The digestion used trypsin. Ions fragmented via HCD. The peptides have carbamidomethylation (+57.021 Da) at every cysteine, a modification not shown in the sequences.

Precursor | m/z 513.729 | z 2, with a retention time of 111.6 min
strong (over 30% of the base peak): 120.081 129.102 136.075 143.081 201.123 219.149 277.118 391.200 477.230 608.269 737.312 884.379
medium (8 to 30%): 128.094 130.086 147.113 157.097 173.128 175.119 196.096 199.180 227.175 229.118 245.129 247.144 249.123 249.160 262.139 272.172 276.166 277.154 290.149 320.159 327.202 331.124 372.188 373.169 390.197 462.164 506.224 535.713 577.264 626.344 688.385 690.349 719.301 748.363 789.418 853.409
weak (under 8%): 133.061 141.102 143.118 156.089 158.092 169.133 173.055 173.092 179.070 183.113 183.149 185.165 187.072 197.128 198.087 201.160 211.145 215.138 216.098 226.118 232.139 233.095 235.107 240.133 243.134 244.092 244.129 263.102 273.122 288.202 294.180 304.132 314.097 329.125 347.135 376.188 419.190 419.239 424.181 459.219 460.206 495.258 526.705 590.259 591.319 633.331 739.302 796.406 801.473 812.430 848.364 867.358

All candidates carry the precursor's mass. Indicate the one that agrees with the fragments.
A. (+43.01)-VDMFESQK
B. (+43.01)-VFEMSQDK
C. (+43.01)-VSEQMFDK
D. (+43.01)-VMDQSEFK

It is B, (+43.01)-VFEMSQDK.

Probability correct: 0.99
Interpreted peaks: 147.113: y1, 262.139: y2, 390.197: y3, 477.230: y4, 608.269: y5, 737.312: y6, 884.379: y7, 143.081: b1, 290.149: b2, 419.190: b3, 129.102: y1-18, 130.086: y1-17, 244.129: y2-18, 372.188: y3-18, 373.169: y3-17, 459.219: y4-18, 460.206: y4-17, 590.259: y5-18, 719.301: y6-18, 867.358: y7-17, 391.200: a3, 198.087: int. SQ-18, 216.098: int. SQ, 244.092: int. QD, 249.123: int. FE-28, 277.118: int. FE, 329.125: int. MSQ-18, 331.124: int. SQD, 347.135: int. MSQ, 462.164: int. MSQD, 120.081: immonium F